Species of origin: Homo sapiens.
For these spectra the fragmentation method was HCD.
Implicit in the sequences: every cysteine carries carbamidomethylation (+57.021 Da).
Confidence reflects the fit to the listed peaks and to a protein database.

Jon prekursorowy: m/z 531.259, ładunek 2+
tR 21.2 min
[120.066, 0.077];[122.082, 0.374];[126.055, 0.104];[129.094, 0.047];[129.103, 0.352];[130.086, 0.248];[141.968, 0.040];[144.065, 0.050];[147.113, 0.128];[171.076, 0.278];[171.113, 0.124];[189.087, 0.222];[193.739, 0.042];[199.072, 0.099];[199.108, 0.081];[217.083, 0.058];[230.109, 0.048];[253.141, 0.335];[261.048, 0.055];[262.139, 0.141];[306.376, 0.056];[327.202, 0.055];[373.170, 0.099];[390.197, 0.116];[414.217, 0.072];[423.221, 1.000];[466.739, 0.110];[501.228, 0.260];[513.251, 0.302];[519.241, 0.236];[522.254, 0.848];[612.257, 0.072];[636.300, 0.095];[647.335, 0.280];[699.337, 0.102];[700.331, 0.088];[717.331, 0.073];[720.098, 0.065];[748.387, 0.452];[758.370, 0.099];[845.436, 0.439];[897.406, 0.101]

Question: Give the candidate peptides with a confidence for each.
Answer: ESPTKEQDK
Posterior probability: 99%

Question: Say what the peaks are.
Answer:
m/z 147.11: y1
m/z 262.14: y2
m/z 390.20: y3
m/z 519.24: y4
m/z 647.34: y5
m/z 748.39: y6
m/z 845.44: y7
m/z 423.22: y7²⁺
m/z 466.74: y8²⁺
m/z 217.08: b2
m/z 129.10: y1-H2O
m/z 130.09: y1-NH3
m/z 373.17: y3-NH3
m/z 501.23: y4-H2O
m/z 414.22: y7-H2O²⁺
m/z 199.07: b2-H2O
m/z 897.41: b8-H2O
m/z 189.09: a2
m/z 522.25: p-H2O²⁺
m/z 171.11: int(PT-CO)
m/z 199.11: int(PT)
m/z 327.20: int(PTK)

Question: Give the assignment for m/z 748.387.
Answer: The annotation at m/z 748.387 is y6, which stands for the last 6 residues (TKEQDK), charge 1+.